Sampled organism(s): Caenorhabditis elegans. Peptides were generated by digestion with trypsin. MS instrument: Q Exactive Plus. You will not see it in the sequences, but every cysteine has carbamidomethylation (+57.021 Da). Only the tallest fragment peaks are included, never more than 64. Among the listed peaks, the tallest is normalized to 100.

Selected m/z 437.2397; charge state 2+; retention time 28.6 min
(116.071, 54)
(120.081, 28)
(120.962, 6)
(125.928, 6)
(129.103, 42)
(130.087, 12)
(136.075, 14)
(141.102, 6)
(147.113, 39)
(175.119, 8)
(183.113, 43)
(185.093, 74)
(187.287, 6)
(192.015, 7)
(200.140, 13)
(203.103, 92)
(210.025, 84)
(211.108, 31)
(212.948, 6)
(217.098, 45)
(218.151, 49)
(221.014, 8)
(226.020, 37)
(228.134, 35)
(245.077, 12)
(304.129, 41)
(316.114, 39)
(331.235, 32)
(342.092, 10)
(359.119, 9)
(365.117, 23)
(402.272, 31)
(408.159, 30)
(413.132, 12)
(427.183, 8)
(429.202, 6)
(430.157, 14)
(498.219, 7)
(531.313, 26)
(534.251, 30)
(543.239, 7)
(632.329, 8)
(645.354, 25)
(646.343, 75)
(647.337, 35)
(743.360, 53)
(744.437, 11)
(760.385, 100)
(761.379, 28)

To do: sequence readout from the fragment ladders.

Precursor neutral mass is 872.465 Da (m/z 437.2397, charge state 2+).

y fragments, read from the C-terminus, starting with one water and one proton (19.018):
y1 147.113: +128.095 = K
y2 218.151: +71.038 = A
y3 331.235: +113.084 = L/I
y4 402.272: +71.037 = A
y5 531.313: +129.041 = E
y6 646.343: +115.030 = D
y7 760.385: +114.042 = N
What is left from the last y ion to MH+: 113.09 = L/I

b series, read from the N-terminus, starting from a proton (1.007):
b2 228.134: +227.127 = perhaps A + R, or L/I + N, or Q + V (order unknown)
b? 543.239: +315.105 = perhaps E + W (order unknown)
Subtract the last b ion from the whole peptide (MH+, less water): 312.22 = residues left unassigned

Peptide: LNDEALAK | calculated mass: 872.460 Da. The steps do not tell L from I, so the letters chosen there are not shown by the ladders.

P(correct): 99%
Peaks accounted for: 129.103 = y1-H2O; 130.087 = y1-NH3; 147.113 = y1; 200.140 = a2; 211.108 = b2-NH3; 218.151 = y2; 228.134 = b2; 316.114 = internal-DEA; 331.235 = y3; 359.119 = internal-NDE; 402.272 = y4; 430.157 = internal-NDEA; 531.313 = y5; 543.239 = b5; 646.343 = y6; 743.360 = y7-NH3; 760.385 = y7